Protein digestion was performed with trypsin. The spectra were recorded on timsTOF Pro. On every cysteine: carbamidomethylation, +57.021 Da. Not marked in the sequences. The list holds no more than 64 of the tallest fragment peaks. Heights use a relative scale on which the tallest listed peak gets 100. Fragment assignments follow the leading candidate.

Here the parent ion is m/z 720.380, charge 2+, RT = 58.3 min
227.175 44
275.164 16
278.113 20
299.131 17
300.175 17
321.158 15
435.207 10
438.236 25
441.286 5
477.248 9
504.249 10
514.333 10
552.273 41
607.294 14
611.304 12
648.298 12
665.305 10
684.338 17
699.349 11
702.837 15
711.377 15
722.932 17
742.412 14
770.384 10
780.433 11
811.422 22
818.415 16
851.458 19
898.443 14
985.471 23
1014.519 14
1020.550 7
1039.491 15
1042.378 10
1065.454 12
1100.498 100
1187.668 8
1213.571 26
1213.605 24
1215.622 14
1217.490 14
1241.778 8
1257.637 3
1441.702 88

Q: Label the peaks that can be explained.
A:
mz,ion
438.24,y3 +YQK
552.27,y4 +N
699.35,y5 +F
770.38,y6 +A
898.44,y7 +Q
985.47,y8 +S
1100.50,y9 +D
1213.57,y10 +L
607.29,y10^2
227.18,b2 +II
711.38,prec-H2O^2

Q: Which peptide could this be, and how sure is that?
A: IILDSQAFNYQK, 99%

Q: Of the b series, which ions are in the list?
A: b2.